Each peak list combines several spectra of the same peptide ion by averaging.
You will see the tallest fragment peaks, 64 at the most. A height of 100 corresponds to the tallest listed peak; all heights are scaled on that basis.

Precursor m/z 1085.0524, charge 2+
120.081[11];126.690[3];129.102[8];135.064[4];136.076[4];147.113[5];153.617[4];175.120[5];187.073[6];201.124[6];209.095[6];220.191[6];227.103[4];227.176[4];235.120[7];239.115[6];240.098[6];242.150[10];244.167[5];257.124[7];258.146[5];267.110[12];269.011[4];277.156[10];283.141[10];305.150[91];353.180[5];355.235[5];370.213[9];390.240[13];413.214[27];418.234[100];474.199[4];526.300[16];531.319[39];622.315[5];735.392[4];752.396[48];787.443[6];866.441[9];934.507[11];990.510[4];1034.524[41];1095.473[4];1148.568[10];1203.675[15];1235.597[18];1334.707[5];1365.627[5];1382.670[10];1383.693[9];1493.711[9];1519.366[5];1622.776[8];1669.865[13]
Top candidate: (fo)-YLLLQQFSNPANPEIHEK - 0.99
Modified residues: formylation on the N-terminus
Chemical formula: C99H149N25O30
Calculated mass: 2168.0902 Da
Intensity explained: 82%
Bonds covered: 12 of 17
Fragment ions:
120.081[11] <Imm-F>;126.690[3] <unknown>;129.102[8] <y1-18>;135.064[4] <unknown>;136.076[4] <Imm-Y>;147.113[5] <y1>;153.617[4] <unknown>;175.120[5] <unknown>;187.073[6] <unknown>;201.124[6] <unknown>;209.095[6] <int PE-18>;220.191[6] <unknown>;227.103[4] <int PE>;227.176[4] <int LL>;235.120[7] <unknown>;239.115[6] <int HE-28>;240.098[6] <unknown>;242.150[10] <int LQ>;244.167[5] <unknown>;257.124[7] <int QQ>;258.146[5] <y2-18>;267.110[12] <int HE>;269.011[4] <unknown>;277.156[10] <a2>;283.141[10] <int NPA>;305.150[91] <b2>;353.180[5] <unknown>;355.235[5] <int LLQ>;370.213[9] <int LQQ>;390.240[13] <a3>;413.214[27] <y3>;418.234[100] <b3>;474.199[4] <unknown>;526.300[16] <y4>;531.319[39] <b4>;622.315[5] <int PANPEI>;735.392[4] <unknown>;752.396[48] <y6>;787.443[6] <b6>;866.441[9] <y7>;934.507[11] <b7>;990.510[4] <unknown>;1034.524[41] <y9>;1095.473[4] <unknown>;1148.568[10] <y10>;1203.675[15] <unknown>;1235.597[18] <y11>;1334.707[5] <unknown>;1365.627[5] <unknown>;1382.670[10] <y12>;1383.693[9] <y12 isotope>;1493.711[9] <y13-17>;1519.366[5] <unknown>;1622.776[8] <unknown>;1669.865[13] <unknown>

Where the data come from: Organism of origin: Escherichia coli. Which fragmentation method? HCD.